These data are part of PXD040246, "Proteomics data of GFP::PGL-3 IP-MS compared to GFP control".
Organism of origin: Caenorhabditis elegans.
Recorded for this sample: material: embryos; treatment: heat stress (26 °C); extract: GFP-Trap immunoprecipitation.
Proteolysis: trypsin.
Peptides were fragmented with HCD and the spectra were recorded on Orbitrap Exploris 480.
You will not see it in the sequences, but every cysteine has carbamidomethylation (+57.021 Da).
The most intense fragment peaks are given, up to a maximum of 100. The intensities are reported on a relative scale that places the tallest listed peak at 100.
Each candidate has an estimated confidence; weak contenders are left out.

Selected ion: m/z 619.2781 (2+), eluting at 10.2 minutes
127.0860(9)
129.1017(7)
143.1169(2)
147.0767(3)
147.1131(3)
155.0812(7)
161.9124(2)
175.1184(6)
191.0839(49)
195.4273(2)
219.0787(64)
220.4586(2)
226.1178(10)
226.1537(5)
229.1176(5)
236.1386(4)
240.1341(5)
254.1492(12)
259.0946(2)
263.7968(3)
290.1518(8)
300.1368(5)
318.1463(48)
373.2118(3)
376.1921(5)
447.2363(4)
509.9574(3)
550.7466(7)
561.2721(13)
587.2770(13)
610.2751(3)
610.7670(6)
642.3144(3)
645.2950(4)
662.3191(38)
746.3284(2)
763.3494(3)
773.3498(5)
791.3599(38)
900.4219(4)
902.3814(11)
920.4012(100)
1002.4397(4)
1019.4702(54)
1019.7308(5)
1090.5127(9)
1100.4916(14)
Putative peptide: M(ox)AVEETNASNR, 99%
PTMs: oxidation on M1
Elemental formula: C47H80N16O21S
Theoretical neutral mass: 1236.5405 Da
Error: +1.0 ppm
Explained intensity: 81%
Bonds covered: 8 of 10
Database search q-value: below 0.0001
Protein match: Leucine-rich PPR motif-containing protein, mitochondrial (mma-1, Q17974)
Residues: 889-899
Protein's organism: Caenorhabditis elegans
Fragment matches: 920.4012: y8, 219.0787: b2, 1019.4702: y9, 191.0839: a2, 318.1463: b3, 791.3599: y7, 662.3191: y6, 561.2721: y5, 587.2770: prec-CH4SO++, 254.1492: b3-CH4SO, 1090.5127: y10, 290.1518: a3, 155.0812: b2-CH4SO, 610.7670: prec-NH3++, 175.1184: y1, 773.3498: y7-H2O, 229.1176: internal VE, 376.1921: y3, 300.1368: b3-H2O, 1002.4397: y9-NH3, 645.2950: y6-NH3, 610.2751: prec-H2O++